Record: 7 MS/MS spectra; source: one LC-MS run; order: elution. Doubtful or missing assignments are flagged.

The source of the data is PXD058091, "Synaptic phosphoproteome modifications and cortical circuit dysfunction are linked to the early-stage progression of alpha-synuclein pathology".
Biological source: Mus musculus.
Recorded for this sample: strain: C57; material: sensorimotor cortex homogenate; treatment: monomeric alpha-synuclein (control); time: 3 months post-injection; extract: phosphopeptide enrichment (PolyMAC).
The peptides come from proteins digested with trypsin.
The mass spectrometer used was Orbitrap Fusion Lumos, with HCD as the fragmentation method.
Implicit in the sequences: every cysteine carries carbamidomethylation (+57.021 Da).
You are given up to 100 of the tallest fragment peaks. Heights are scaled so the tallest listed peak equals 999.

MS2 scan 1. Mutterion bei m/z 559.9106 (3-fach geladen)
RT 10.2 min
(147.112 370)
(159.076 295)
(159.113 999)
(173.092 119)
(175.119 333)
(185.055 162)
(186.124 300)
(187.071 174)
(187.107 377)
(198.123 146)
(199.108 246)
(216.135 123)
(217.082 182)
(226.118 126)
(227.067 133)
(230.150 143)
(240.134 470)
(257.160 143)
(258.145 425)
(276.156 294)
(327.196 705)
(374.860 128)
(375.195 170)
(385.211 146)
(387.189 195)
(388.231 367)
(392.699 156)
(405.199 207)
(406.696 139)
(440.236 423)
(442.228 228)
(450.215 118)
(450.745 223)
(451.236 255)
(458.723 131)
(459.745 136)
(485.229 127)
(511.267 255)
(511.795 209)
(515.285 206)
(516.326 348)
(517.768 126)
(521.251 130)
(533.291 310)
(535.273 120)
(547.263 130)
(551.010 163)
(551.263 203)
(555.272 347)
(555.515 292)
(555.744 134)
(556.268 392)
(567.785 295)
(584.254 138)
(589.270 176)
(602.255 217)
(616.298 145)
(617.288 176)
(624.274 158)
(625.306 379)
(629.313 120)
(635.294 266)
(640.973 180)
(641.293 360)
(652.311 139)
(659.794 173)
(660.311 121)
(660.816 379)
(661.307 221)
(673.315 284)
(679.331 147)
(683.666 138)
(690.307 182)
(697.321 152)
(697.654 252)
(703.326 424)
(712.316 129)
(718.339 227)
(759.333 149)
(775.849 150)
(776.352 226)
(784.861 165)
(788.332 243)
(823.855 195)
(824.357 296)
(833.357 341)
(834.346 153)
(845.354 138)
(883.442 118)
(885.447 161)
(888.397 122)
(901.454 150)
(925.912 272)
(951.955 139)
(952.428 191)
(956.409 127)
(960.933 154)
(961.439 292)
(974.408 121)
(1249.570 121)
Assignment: SAGGSGGAGGGEQNGQEEK at M+1
Match confidence: 0.50
Alternatives: SAGGSGGAGGGEQN[Deamidated]GQEEK - 0.15
Deamidation and a 13C precursor both add about 1 Da.
Assigned peaks (best match): 147.112 [y1], 159.076 [b2], 258.145 [y2-18], 276.156 [y2], 387.189 [y3-18], 405.199 [y3], 584.254 [b9-18], 602.255 [b9], 845.354 [b12], 961.439 [y8]

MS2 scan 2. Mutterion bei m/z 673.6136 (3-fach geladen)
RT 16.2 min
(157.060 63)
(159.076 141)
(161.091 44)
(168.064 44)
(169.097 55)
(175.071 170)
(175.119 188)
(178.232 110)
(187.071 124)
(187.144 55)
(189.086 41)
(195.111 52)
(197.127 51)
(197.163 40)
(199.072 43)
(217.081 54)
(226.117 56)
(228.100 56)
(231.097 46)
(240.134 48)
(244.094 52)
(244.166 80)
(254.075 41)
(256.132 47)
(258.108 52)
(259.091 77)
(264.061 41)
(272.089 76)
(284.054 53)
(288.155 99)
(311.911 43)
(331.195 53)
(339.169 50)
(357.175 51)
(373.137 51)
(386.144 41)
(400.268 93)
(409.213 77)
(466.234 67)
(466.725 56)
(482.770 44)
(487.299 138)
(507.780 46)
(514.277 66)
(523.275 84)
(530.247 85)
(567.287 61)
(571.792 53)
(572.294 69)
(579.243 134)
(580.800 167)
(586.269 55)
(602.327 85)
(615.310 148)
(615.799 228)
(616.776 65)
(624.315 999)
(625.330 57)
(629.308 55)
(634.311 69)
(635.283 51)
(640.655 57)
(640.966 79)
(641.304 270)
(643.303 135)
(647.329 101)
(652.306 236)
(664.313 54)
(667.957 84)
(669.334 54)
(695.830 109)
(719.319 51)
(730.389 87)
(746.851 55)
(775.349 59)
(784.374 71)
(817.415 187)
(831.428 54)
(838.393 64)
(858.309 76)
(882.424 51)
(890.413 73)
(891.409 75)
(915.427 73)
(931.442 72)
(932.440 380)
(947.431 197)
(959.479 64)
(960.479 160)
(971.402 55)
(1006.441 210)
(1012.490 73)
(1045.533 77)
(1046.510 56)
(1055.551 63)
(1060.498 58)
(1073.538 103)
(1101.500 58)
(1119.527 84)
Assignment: S[Phospho]ASSDTSEELN[Deamidated]SQDSPKR
Match confidence: 0.90
Taxon: Mus musculus
Assigned peaks: 175.119 [y1], 228.100 [b3-98], 400.268 [y3], 409.213 [y7^2], 466.725 [y8^2], 487.299 [y4], 523.275 [y9^2], 602.327 [y5], 643.303 [y11-18^2], 652.306 [y11^2], 695.830 [y12^2], 730.389 [y6], 817.415 [y7], 915.427 [y8-17], 932.440 [y8], 1045.533 [y9]

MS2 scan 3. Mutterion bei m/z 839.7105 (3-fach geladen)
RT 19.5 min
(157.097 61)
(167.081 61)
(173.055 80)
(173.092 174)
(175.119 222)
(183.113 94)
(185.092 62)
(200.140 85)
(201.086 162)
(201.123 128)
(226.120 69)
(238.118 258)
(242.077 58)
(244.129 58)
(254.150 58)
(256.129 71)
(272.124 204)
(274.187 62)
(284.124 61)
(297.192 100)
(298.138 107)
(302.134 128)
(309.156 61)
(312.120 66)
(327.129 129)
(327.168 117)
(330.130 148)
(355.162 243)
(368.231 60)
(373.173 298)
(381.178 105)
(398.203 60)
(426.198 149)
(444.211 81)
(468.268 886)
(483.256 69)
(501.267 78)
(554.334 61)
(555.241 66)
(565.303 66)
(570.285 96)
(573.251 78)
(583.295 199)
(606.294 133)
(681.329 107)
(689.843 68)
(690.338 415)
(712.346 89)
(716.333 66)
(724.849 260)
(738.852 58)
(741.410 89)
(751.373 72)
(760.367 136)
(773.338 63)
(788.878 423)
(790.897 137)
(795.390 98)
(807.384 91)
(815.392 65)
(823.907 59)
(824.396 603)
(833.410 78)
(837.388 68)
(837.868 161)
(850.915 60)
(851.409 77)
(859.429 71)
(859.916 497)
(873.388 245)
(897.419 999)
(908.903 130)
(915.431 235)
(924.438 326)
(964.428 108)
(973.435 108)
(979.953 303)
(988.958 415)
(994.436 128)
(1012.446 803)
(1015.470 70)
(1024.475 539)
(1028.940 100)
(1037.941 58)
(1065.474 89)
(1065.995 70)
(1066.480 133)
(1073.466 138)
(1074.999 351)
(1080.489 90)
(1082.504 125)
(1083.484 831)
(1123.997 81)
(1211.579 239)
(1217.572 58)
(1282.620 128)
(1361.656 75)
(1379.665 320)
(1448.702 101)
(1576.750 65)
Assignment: GDVTAEEAAGAS[Phospho]PAKANGQEN[Deamidated]GHVR
Match confidence: 0.85
Taxon: Mus musculus
Assigned peaks: 173.055 [b2], 175.119 [y1], 226.120 [y4-17^2], 244.129 [a3], 272.124 [b3], 274.187 [y2], 284.124 [internal TAE-18], 297.192 [internal PAK], 302.134 [internal TAE], 312.120 [internal AEE-18], 330.130 [internal AEE], 355.162 [b4-18], 368.231 [internal PAKA], 373.173 [b4], 426.198 [b5-18], 444.211 [b5], 468.268 [y4], 555.241 [b6-18], 573.251 [b6], 583.295 [y5], 681.329 [y13-17^2], 689.843 [y13^2], 712.346 [y6], 773.338 [b8], 823.907 [y17-98^2], 837.388 [y16^2], 859.429 [y18-98^2], 897.419 [y8], 964.428 [y19-17^2], 994.436 [y9-17], 1028.940 [y20-17^2], 1065.474 [y10-17], 1073.466 [b23-98^2], 1082.504 [y10], 1361.656 [y13-17]

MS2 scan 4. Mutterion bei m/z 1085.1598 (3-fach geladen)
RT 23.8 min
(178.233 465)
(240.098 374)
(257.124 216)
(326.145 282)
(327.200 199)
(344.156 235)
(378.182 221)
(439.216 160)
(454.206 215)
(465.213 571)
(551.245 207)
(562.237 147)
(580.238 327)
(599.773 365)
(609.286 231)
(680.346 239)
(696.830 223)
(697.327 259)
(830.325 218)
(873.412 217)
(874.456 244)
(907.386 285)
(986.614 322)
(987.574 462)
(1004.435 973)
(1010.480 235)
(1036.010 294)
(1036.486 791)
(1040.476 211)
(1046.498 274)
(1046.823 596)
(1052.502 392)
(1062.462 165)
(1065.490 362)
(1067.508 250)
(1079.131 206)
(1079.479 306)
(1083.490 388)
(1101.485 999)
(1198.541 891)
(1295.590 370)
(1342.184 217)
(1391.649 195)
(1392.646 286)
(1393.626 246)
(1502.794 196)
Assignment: QQSQPTKESS[Phospho]PPREEAPPPPPPTEDSCAK at M+1
Match confidence: 0.55
Alternatives: QQSQPT[Phospho]KESSPPREEAPPPPPPTEDSCAK at M+1 - 0.15; QQSQPTKES[Phospho]SPPREEAPPPPPPTEDSCAK at M+1 - 0.10; QQS[Phospho]QPTKESSPPREEAPPPPPPTEDSCAK at M+1 - 0.05
Localization is not certain.
Taxon: Mus musculus
Assigned peaks (best match): 240.098 [b2-17], 257.124 [b2], 326.145 [b3-18], 327.200 [internal PTK], 344.156 [b3], 378.182 [y3], 454.206 [b4-18], 465.213 [y4], 551.245 [y10^2], 580.238 [y5], 599.773 [y11^2], 696.830 [y13^2], 697.327 [y13^2 M+1], 907.386 [y8], 1004.435 [y9], 1036.486 [y19^2], 1079.131 [parent-17^3], 1101.485 [y10], 1198.541 [y11], 1295.590 [y12], 1392.646 [y13]

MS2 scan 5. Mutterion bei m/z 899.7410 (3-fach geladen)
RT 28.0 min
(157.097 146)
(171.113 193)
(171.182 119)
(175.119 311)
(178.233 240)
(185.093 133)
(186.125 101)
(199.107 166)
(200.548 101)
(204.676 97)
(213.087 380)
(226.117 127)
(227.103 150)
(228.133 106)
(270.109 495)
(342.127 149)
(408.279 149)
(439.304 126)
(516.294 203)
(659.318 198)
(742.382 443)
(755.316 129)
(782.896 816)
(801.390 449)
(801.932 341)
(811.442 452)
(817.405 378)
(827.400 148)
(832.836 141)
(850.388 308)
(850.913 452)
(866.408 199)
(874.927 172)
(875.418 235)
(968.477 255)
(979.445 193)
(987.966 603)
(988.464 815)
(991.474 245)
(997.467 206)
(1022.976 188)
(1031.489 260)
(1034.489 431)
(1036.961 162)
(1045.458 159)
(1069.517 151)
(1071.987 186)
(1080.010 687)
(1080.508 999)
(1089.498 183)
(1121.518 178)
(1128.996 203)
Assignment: VAGPDPSPEDS[Phospho]PNQRTPEPEAAQAR at M+1
Match confidence: 0.98
Taxon: Mus musculus
Assigned peaks: 171.113 [b2], 175.119 [y1], 226.117 [internal AGP], 228.133 [b3], 270.109 [internal GPD], 342.127 [internal PED], 516.294 [y5], 742.382 [y7], 782.896 [y14^2], 817.405 [y15-98^2], 850.388 [b9], 866.408 [y15^2], 874.927 [y16-98^2], 968.477 [y9], 987.966 [y18-98^2], 988.464 [y18-98^2 M+1], 1031.489 [y19-98^2], 1036.961 [y18^2], 1069.517 [y10], 1080.010 [y20-98^2], 1080.508 [y20-98^2 M+1], 1128.996 [y20^2]

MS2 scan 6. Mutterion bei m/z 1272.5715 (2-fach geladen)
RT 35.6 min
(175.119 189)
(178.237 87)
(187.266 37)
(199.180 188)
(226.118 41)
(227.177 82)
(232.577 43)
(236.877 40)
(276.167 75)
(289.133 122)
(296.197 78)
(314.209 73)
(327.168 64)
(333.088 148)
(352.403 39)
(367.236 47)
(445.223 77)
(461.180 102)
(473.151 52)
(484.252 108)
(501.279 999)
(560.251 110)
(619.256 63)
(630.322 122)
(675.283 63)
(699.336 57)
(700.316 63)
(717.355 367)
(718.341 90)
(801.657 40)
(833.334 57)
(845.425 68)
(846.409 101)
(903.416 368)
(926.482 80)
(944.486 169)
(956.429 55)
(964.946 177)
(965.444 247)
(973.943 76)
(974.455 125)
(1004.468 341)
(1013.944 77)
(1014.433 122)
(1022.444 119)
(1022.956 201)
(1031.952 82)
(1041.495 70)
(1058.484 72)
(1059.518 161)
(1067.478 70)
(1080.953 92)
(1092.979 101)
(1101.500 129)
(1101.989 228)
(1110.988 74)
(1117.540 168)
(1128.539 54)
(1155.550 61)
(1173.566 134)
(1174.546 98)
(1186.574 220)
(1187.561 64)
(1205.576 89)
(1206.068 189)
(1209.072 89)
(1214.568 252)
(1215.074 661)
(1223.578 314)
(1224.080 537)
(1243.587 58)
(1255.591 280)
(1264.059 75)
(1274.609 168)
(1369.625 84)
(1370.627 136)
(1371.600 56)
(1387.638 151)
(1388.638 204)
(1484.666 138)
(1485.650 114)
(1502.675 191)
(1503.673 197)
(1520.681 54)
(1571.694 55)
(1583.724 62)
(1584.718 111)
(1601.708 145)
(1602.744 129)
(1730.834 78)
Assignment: IISAN[Deamidated]GCKVDNS[Phospho]SLTGESEPQTR
Match confidence: 0.90
Taxon: Mus musculus
Assigned peaks: 175.119 [y1], 199.180 [a2], 226.118 [internal PQ], 227.177 [b2], 276.167 [y2], 289.133 [internal CK], 296.197 [b3-18], 314.209 [b3], 327.168 [internal PQT], 333.088 [internal N[Deamidated]GC], 367.236 [b4-18], 445.223 [internal GCKV], 461.180 [internal N[Deamidated]GCK], 484.252 [y4-17], 501.279 [y4], 630.322 [y5], 699.336 [y6-18], 700.316 [y6-17], 717.355 [y6], 845.425 [b8], 846.409 [y7], 903.416 [y8], 926.482 [b9-18], 944.486 [b9], 973.943 [y18-98^2], 1004.468 [y9], 1013.944 [y18-18^2], 1014.433 [y18-17^2], 1022.444 [b19^2], 1041.495 [b10-18], 1059.518 [b10], 1117.540 [y10], 1155.550 [b11-18], 1173.566 [b11], 1186.574 [y11-18], 1187.561 [y11-17], 1223.578 [parent-98^2], 1224.080 [parent-98^2 M+1], 1264.059 [parent-17^2], 1371.600 [y12], 1387.638 [y13-98], 1388.638 [y13-98 M+1], 1485.650 [y13], 1502.675 [y14-98], 1503.673 [y14-98 M+1]

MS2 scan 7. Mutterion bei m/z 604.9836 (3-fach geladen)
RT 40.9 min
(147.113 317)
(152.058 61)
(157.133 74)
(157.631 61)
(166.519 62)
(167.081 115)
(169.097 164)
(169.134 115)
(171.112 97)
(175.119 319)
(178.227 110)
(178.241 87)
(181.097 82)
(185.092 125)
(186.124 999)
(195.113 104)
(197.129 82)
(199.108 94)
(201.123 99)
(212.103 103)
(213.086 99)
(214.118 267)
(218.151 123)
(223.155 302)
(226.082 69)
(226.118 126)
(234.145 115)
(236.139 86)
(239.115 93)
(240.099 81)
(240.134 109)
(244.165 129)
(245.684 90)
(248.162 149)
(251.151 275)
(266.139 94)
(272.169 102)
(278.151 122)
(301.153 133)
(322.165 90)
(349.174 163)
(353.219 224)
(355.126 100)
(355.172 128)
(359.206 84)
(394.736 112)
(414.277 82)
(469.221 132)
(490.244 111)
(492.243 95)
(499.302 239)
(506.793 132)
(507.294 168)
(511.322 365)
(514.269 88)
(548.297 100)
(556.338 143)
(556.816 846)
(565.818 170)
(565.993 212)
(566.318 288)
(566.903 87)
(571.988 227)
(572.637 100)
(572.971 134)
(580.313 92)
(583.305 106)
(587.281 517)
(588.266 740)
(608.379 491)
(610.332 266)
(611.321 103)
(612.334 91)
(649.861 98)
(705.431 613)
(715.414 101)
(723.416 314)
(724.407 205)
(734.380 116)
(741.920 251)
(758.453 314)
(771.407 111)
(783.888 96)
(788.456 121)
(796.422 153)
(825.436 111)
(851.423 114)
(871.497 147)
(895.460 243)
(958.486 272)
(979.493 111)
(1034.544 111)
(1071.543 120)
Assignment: NVGKDPLTTT[Phospho]PPPPVAK at M+1
Match confidence: 0.85
Alternatives: NVGKDPLTT[Phospho]TPPPPVAK at M+1 - 0.10; NVGKDPLT[Phospho]TTPPPPVAK at M+1 - 0.05
Localization is not certain.
Taxon: Mus musculus
Assigned peaks (best match): 147.113 [y1], 186.124 [a2], 201.123 [y2-17], 214.118 [b2], 218.151 [y2], 301.153 [internal GKD], 353.219 [y7^2], 394.736 [y8-98^2], 414.277 [y4], 511.322 [y5], 514.269 [b5], 571.988 [parent-98^3], 608.379 [y6], 611.321 [b6], 705.431 [y7], 724.407 [b7], 771.407 [y14^2], 788.456 [y8-98], 825.436 [b8]